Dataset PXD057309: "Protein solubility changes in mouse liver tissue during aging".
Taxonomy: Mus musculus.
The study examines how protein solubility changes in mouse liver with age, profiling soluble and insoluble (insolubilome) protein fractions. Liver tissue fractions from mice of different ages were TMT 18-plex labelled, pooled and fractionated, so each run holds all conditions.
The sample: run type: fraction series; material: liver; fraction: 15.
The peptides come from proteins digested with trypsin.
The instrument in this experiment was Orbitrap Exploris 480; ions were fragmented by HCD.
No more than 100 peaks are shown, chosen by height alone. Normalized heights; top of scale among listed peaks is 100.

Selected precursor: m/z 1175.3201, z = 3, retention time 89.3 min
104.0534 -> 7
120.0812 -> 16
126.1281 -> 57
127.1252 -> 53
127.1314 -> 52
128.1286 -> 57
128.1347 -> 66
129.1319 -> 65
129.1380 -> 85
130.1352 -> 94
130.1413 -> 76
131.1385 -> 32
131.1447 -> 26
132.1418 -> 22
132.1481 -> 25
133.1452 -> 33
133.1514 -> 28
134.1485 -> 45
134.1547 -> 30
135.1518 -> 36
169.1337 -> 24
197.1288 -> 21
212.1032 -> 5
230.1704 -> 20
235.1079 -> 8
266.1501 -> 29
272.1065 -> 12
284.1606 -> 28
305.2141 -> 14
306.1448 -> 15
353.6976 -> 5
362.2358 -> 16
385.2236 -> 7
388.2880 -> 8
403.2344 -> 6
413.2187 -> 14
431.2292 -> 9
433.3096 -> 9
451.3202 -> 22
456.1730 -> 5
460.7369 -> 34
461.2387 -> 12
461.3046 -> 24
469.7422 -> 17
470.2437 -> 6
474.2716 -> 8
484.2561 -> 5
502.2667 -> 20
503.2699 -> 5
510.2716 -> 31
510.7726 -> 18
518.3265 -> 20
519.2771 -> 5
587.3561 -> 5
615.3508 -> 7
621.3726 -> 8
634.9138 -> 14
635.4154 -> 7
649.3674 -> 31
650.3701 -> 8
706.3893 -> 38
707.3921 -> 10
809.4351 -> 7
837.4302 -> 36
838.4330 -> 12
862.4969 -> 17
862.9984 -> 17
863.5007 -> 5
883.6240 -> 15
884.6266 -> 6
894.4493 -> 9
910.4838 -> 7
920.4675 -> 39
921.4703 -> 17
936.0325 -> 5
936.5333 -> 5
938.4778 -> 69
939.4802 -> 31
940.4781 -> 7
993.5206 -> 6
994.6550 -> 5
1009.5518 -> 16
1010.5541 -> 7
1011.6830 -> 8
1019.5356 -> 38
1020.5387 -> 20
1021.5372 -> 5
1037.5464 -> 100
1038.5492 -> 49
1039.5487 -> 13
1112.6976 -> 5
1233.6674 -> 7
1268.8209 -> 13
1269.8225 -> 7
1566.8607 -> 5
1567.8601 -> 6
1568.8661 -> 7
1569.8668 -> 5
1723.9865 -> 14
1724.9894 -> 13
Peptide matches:
1. [TMTpro]-GVGMGMTVP[Oxidation]VSFAVFPNEDGSLQK[TMTpro]K[TMTpro]: 0.85
2. another sequence or form: 0.15
Molecular formula: C139[13C]21H258N32[15N]6O45S2
Precursor mass error: +9.9 ppm
From protein: Heme-binding protein 1 (Hebp1, A0A140T8J4)
Position in protein: 73-97
Species: Mus musculus
Measured neutral mass: 3522.938 Da
Order not shown by the fragments: P9-V14, P16-D19, G20-L22
What each peak is:
1037.55 → b8
130.14 → reporter ion
129.14 → reporter ion
130.14 → reporter ion
938.48 → b7
128.13 → reporter ion
129.13 → reporter ion
126.13 → reporter ion
128.13 → reporter ion
127.13 → reporter ion
127.13 → reporter ion
1038.55 → b8 iso1
134.15 → reporter ion
920.47 → b7-H2O
706.39 → b5
1019.54 → b8-H2O
837.43 → b6
135.15 → reporter ion
133.15 → reporter ion
131.14 → reporter ion
649.37 → b4
939.48 → b7 iso1
134.15 → reporter ion
133.15 → reporter ion
131.14 → reporter ion
132.15 → reporter ion
461.30 → b2
451.32 → y1
132.14 → reporter ion
1020.54 → b8-H2O iso1
518.33 → b3
863.00 → y10++ iso1
862.50 → y10++
921.47 → b7-H2O iso1
1009.55 → a8
362.24 → b1
120.08 → imm. F
883.62 → y2
306.14 → int. SFA
634.91 → y6++
1723.99 → y10
305.21 → whole tag
1039.55 → b8 iso2
1724.99 → y10 iso1
1268.82 → y6
838.43 → b6 iso1
707.39 → b5 iso1
433.31 → a2
235.11 → int. SF
650.37 → b4 iso1
621.37 → a4
1011.68 → y3
809.44 → a6
635.42 → y6++ iso1
1010.55 → a8 iso1
104.05 → imm. M
910.48 → a7
940.48 → b7 iso2
1269.82 → y6 iso1
884.63 → y2 iso1
1021.54 → b8-H2O iso2
936.03 → y11++
936.53 → y11++ iso1
994.66 → y3-NH3
863.50 → y10++ iso2
212.10 → int. PN
456.17 → int. PNED